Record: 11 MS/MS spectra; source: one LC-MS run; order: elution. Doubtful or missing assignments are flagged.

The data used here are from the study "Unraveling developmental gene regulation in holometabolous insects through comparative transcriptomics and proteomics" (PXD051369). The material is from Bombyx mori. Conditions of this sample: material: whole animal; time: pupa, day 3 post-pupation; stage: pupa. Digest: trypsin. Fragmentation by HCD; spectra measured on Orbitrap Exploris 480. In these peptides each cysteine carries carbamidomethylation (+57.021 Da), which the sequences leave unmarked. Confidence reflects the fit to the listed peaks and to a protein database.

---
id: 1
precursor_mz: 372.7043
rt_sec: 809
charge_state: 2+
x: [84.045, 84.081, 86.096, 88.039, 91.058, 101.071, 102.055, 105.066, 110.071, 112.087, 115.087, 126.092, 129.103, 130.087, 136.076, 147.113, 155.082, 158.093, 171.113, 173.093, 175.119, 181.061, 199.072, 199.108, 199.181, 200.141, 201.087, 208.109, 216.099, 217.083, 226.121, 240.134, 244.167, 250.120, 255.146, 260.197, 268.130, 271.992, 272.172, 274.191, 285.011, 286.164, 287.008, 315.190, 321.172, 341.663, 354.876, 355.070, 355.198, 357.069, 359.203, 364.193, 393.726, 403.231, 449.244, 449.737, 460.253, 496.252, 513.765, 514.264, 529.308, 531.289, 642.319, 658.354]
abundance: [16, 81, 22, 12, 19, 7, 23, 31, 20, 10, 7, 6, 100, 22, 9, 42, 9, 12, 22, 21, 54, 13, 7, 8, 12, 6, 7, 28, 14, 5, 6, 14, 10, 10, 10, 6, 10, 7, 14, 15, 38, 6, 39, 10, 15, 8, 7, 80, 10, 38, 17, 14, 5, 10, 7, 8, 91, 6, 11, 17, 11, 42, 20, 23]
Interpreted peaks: no ion series assigned
Putative peptide: no reliable match

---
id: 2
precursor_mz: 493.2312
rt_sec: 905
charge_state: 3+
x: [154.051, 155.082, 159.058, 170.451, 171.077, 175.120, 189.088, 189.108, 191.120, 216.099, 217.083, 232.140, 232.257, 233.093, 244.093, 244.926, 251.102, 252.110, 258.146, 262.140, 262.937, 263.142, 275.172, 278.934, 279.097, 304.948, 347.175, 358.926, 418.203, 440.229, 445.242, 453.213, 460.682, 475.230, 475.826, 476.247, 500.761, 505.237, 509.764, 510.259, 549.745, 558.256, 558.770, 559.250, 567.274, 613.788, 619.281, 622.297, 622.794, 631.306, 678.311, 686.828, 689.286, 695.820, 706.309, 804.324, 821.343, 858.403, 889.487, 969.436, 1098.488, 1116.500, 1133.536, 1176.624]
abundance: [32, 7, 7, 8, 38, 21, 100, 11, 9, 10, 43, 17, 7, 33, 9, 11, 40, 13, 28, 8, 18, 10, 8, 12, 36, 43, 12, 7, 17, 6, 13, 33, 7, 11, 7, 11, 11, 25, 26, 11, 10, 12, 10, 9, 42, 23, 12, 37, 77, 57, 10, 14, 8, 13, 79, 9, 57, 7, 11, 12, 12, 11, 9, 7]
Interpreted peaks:
889.49,y7
445.24,y7++
509.76,y8++
1133.54,y9
567.27,y9++
631.31,y10++
695.82,y11++
217.08,b2
258.15,y2-H2O
500.76,y8-H2O++
1116.50,y9-NH3
558.77,y9-NH3++
622.30,y10-H2O++
622.79,y10-NH3++
686.83,y11-H2O++
189.09,a2
Putative peptide: SEQDEAEREKEK
Reliability: 85%
Molecular formula: C58H96N18O27; Matched intensity: 38%; Species: Bombyx mori
Another precursor seems to contribute: YDSNSGGER/2 at m/z 492.71, with y1 175.12, b2 279.10, y4 418.20, y5 505.24, y6 619.28, y7 706.31, y8 821.34

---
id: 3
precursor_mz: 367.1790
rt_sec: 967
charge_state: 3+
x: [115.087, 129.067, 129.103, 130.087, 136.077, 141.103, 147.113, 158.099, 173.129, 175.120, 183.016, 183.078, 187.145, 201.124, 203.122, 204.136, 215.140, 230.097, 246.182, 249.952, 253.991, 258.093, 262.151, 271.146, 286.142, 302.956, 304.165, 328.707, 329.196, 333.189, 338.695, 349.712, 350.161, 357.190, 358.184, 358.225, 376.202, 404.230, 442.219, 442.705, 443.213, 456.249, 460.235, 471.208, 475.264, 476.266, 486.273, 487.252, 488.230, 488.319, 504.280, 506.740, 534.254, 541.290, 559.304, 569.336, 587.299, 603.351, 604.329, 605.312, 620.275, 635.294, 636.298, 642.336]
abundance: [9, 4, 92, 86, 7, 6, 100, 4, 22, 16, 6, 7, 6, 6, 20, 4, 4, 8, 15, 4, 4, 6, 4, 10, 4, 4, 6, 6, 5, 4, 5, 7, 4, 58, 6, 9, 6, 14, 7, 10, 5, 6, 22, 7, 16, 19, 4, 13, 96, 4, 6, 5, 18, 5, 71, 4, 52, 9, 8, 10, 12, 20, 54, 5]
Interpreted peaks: no ion series assigned
Putative peptide: unassigned

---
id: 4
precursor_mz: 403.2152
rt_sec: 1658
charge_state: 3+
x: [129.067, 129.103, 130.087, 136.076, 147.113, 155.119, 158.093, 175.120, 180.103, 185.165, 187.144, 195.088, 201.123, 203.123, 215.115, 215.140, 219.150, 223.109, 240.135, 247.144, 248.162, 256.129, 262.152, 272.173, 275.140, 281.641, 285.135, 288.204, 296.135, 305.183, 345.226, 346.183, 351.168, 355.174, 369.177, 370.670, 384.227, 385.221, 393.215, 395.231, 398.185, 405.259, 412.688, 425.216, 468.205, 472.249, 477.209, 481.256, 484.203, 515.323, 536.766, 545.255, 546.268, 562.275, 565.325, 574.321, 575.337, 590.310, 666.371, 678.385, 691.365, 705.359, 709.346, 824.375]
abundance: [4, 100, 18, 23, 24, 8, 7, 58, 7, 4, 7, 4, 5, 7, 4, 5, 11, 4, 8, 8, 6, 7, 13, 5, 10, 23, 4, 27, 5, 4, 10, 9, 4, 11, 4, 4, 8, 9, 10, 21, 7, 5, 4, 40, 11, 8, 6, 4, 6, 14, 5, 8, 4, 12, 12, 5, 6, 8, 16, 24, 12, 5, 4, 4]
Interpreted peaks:
175.12,y1
565.33,y5
666.37,y6
481.26,y9++
247.14,b2
158.09,y1-NH3
393.22,y7-H2O++
472.25,y9-H2O++
546.27,y10-NH3++
219.15,a2
Putative peptide: VFTGHTGPVHR
Reliability: 45%
Another precursor seems to contribute: EKEDFHYSR/3 at m/z 404.19, with y2 262.15, y3 425.22, y4 562.28, y5 709.35, y6 824.38

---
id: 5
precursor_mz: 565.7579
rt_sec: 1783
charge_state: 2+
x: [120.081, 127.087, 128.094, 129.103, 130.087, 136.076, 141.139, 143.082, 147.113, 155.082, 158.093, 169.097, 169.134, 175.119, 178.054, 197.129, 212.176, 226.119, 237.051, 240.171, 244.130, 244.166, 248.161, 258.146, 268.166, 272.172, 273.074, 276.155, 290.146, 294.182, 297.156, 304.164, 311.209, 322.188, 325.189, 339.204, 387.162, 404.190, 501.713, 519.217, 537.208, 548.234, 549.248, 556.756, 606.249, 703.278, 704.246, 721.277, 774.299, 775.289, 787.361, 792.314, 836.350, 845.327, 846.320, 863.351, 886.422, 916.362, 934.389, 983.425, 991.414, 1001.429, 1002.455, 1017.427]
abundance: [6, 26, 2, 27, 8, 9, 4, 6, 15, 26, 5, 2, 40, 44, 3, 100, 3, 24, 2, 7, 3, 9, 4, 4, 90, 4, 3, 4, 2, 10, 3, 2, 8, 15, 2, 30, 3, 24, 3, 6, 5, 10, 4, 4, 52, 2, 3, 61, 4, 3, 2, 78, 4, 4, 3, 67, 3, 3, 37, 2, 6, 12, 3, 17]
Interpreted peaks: no ion series assigned
Putative peptide: unassigned

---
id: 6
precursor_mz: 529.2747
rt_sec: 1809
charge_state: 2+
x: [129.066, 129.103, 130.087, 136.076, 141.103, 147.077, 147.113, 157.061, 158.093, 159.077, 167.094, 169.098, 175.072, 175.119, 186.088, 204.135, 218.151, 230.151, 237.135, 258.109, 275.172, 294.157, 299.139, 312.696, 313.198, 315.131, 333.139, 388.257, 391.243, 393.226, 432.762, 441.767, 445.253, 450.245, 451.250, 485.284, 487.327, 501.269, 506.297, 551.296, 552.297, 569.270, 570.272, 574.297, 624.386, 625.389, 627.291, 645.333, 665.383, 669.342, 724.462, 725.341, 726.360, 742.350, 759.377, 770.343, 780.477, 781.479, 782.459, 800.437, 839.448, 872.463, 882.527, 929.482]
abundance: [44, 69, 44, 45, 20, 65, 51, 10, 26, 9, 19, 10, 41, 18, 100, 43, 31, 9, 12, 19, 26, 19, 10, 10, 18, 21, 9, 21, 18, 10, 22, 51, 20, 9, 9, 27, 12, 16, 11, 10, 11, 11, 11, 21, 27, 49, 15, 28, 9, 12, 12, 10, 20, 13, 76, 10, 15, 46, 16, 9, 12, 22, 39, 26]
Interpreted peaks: no ion series assigned
Putative peptide: not identified

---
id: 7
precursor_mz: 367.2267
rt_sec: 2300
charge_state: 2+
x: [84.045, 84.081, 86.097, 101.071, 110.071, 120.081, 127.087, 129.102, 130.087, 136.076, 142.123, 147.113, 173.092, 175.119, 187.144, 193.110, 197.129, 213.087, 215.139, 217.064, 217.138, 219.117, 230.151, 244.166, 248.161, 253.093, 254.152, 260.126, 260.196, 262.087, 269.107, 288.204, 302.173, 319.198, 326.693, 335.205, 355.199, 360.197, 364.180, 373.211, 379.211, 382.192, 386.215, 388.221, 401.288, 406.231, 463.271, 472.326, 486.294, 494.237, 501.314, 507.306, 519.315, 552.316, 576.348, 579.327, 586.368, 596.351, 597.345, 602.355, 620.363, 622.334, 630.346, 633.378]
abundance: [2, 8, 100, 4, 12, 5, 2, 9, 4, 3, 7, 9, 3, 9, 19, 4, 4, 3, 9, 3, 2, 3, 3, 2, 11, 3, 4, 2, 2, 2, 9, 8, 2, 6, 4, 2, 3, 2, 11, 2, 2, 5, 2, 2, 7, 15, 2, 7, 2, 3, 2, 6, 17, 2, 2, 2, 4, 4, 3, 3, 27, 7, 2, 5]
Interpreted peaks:
147.11,y1
248.16,y2
319.20,y3
406.23,y4
519.32,y5
620.36,y6
215.14,b2
486.29,b5
129.10,y1-H2O
130.09,y1-NH3
230.15,y2-H2O
302.17,y3-NH3
388.22,y4-H2O
602.36,y6-H2O
197.13,b2-H2O
187.14,a2
173.09,internal AT
260.13,internal SAT
373.21,internal TLSA
84.08,K-NH3 immonium
86.10,L/I immonium
Putative peptide: ITLSATK
Reliability: 95%
Molecular formula: C32H60N8O11; Matched intensity: 59%

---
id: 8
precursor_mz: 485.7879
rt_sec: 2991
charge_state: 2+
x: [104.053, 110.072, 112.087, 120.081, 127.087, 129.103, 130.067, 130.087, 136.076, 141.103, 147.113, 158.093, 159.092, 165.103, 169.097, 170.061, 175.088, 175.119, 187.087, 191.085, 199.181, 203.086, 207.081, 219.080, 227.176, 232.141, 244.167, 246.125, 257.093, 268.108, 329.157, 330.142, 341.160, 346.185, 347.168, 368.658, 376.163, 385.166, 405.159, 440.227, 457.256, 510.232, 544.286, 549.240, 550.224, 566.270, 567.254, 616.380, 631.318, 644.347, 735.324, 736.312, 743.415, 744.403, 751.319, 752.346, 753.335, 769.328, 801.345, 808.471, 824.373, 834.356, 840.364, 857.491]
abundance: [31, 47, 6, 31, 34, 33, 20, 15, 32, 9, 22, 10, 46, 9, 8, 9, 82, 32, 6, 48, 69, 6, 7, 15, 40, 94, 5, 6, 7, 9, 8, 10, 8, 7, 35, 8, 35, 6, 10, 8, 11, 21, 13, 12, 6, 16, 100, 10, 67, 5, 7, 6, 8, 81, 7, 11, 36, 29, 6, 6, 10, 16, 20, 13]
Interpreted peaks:
175.12,y1
457.26,y4
544.29,y5
631.32,y6
744.40,y7
857.49,y8
227.18,b2
158.09,y1-NH3
440.23,y4-NH3
199.18,a2
112.09,R-NH3 immonium
Putative peptide: ILISSPNAR
Reliability: 95%
Molecular formula: C42H75N13O13; Matched intensity: 24%

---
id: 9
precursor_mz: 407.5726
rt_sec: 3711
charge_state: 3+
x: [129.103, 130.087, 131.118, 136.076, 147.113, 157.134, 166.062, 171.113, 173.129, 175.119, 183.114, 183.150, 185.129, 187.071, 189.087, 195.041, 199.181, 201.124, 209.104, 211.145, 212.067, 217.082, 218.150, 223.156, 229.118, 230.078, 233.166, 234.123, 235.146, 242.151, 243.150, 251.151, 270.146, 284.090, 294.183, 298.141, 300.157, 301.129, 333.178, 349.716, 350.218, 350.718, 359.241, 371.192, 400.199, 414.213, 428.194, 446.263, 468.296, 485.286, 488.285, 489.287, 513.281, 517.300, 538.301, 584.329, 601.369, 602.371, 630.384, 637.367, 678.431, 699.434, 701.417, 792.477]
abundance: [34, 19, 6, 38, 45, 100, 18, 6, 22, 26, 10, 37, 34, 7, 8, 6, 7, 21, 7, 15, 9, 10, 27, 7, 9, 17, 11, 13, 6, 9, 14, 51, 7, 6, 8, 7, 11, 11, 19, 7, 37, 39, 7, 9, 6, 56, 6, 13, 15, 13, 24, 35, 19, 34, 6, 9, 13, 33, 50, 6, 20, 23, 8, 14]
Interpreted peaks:
147.11,y1
468.30,y4
678.43,y6
792.48,y7
229.12,b2
129.10,y1-H2O
130.09,y1-NH3
488.29,y9-NH3++
201.12,a2
Putative peptide: IDTVNPIHALK
Reliability: 80%

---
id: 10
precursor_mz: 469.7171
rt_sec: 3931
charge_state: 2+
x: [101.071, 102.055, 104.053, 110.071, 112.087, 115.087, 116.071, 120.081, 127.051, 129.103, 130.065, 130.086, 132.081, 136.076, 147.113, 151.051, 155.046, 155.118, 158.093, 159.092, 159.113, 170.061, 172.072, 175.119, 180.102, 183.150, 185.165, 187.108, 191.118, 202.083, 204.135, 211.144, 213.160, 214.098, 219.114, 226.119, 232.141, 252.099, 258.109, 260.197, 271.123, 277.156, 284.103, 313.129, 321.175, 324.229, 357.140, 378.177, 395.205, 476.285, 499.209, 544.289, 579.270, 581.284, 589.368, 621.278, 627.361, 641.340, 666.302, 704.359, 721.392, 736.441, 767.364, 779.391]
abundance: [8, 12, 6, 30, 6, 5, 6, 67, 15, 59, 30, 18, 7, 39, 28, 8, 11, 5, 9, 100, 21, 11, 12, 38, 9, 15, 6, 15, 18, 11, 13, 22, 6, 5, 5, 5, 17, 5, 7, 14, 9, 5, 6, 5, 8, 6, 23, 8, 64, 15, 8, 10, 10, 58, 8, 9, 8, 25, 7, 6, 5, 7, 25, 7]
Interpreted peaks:
175.12,y1
232.14,y2
395.21,y3
581.28,y4
767.36,y5
172.07,b2
158.09,y1-NH3
378.18,y3-NH3
155.05,b2-NH3
112.09,R-NH3 immonium
136.08,Y immonium
159.09,W immonium
Putative peptide: GNWWYGR
Reliability: 90%
Molecular formula: C45H55N13O10; Matched intensity: 36%; Species: Bombyx mori

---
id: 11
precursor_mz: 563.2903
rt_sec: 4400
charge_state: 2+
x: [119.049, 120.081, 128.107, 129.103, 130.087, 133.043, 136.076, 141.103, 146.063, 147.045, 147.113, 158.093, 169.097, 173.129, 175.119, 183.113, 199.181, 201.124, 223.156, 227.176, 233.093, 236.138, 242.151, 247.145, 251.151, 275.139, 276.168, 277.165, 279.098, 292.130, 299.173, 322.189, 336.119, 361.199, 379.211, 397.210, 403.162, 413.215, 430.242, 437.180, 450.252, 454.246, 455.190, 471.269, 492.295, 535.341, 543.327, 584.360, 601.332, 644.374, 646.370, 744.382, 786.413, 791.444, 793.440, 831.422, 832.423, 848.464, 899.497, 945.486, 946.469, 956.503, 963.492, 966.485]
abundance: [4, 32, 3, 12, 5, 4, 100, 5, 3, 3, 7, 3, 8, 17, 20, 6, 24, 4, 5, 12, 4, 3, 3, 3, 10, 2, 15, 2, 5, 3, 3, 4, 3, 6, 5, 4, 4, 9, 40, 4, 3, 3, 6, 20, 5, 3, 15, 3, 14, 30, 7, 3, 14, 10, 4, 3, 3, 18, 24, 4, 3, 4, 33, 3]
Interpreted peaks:
175.12,y1
430.24,y4
543.33,y5
644.37,y6
791.44,y7
848.46,y8
158.09,y1-NH3
413.22,y4-NH3
945.49,y9-NH3
120.08,F immonium
136.08,Y immonium
Putative peptide: YNGFTLPSAR
Reliability: 95%
Molecular formula: C51H76N14O15; Matched intensity: 44%